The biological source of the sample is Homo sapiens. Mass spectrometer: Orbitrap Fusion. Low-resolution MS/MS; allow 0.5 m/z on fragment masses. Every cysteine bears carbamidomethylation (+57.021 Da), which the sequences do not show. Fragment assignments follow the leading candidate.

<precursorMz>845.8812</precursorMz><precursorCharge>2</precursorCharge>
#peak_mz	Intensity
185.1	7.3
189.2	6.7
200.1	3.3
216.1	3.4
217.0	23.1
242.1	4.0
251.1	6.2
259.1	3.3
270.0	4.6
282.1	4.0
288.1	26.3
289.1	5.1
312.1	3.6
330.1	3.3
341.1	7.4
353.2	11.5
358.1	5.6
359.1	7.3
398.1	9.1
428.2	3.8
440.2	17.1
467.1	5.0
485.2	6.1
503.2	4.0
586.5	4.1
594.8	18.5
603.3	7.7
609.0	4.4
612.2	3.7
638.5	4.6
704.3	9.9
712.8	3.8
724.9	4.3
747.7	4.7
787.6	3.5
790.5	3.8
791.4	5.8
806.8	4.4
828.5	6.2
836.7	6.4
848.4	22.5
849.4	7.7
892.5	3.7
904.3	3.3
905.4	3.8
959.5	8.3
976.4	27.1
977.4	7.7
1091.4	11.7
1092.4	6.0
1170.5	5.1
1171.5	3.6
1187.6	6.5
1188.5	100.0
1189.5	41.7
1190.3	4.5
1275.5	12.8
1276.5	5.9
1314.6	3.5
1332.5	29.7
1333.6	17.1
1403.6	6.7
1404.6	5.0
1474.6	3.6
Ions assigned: 185.1 -> y1, 189.2 -> a2, 200.1 -> b2-NH3, 217.0 -> b2, 270.0 -> b3-H2O, 288.1 -> b3, 341.1 -> b4-H2O, 353.2 -> y3, 359.1 -> b4, 398.1 -> b5-H2O, 440.2 -> y4, 485.2 -> b6-H2O, 503.2 -> b6, 594.8 -> y11^2, 603.3 -> y5, 704.3 -> y6, 791.4 -> y7, 848.4 -> y8, 849.4 -> y8+i, 959.5 -> y9-NH3, 976.4 -> y9, 977.4 -> y9+i, 1091.4 -> y10, 1092.4 -> y10+i, 1170.5 -> y11-H2O, 1188.5 -> y11, 1189.5 -> y11+i, 1275.5 -> y12, 1276.5 -> y12+i, 1314.6 -> y13-H2O, 1332.5 -> y13, 1333.6 -> y13+i, 1403.6 -> y14, 1404.6 -> y14+i, 1474.6 -> y15
Shortlist: {"SEAAGSPDQGSTYSPAR(+10)": 0.99}
Molecular formula: C62[13C]6H105N17[15N]4O29 | Theoretical neutral mass: 1689.7470 Da | Cleavages seen: 14 of 16 | Protein: Chloride channel CLIC-like protein 1 (CLCC1, Q96S66) | Residues: 519-535 | Organism: Homo sapiens | Neutral mass: 1689.748 Da | Residues whose order the peaks leave open: S1-E2, P15-A16